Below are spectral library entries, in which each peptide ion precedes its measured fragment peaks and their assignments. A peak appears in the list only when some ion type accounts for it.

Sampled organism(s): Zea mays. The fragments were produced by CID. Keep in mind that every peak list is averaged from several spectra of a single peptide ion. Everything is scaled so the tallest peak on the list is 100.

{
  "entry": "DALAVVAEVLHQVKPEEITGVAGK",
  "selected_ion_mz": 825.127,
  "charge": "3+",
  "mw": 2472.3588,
  "peakList": [[272.155, 6, "a3"], [371.186, 70, "b4"], [442.259, 11, "a5"], [470.253, 59, "b5"], [500.761, 8, "y10^2+"], [532.300, 6, "y6"], [541.326, 4, "a6"], [564.807, 11, "y11^2+"], [569.320, 32, "b6"], [640.357, 14, "b7"], [678.369, 11, "y13^2+"], [725.400, 18, "y21^3+"], [746.898, 18, "y14^2+"], [763.094, 23, "y22^3+"], [769.398, 10, "b8"], [786.774, 6, "y23^3+"], [803.440, 12, "y15^2+"], [819.113, 6, "precursor-H2O^3+"], [819.447, 11, "precursor-NH3^3+"], [852.974, 13, "y16^2+"], [868.466, 10, "b9"], [917.494, 26, "y17^2+"], [953.012, 67, "y18^2+"], [981.547, 4, "b10"], [1000.518, 38, "y10"], [1002.546, 100, "y19^2+"], [1052.080, 57, "y20^2+"], [1087.598, 46, "y21^2+"], [1118.605, 4, "b11"], [1128.611, 6, "y11"], [1144.139, 6, "y22^2+"], [1345.732, 5, "b13"]]
}
Posterior probability: 99%